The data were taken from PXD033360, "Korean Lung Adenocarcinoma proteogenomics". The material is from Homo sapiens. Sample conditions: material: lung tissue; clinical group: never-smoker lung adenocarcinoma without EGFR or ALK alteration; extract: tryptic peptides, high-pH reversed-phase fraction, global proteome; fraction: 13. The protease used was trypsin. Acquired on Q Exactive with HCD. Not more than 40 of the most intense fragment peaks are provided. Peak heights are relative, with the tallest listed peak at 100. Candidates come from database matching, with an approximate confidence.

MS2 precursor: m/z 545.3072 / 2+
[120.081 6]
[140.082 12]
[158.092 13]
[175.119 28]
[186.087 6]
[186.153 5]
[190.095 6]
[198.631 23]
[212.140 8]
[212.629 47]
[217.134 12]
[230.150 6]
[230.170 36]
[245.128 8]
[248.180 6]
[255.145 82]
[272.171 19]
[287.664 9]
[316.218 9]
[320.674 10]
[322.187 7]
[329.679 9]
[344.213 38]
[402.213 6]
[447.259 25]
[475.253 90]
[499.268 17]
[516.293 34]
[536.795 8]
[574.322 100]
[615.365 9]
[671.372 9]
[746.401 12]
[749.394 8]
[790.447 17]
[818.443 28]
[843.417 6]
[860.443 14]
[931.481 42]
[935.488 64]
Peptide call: [TMT6plex]-NMVPFPR
Posterior probability: 99%
Formula: C47[13C]4H81N12[15N]O11S
Precursor error: -0.5 ppm
Intensity explained: 68%
Backbone bonds with an ion: 6 of 6
Measured neutral mass: 1088.600 Da
Specificity: one end was not made by the enzyme
Peak identities:
[120.081 6] = Imm-F
[140.082 12] = n/a
[158.092 13] = y1-NH3
[175.119 28] = y1
[186.087 6] = n/a
[186.153 5] = n/a
[190.095 6] = n/a
[198.631 23] = n/a
[212.140 8] = n/a
[212.629 47] = n/a
[217.134 12] = PF-CO internal
[230.150 6] = n/a
[230.170 36] = tag ion
[245.128 8] = PF internal
[248.180 6] = n/a
[255.145 82] = y2-NH3
[272.171 19] = y2
[287.664 9] = n/a
[316.218 9] = a1
[320.674 10] = n/a
[322.187 7] = n/a
[329.679 9] = n/a
[344.213 38] = b1
[402.213 6] = y3-NH3
[447.259 25] = a2
[475.253 90] = b2
[499.268 17] = y4-NH3
[516.293 34] = y4
[536.795 8] = prec-NH3^2
[574.322 100] = b3
[615.365 9] = y5
[671.372 9] = b4
[746.401 12] = y6
[749.394 8] = n/a
[790.447 17] = a5
[818.443 28] = b5
[843.417 6] = n/a
[860.443 14] = n/a
[931.481 42] = n/a
[935.488 64] = n/a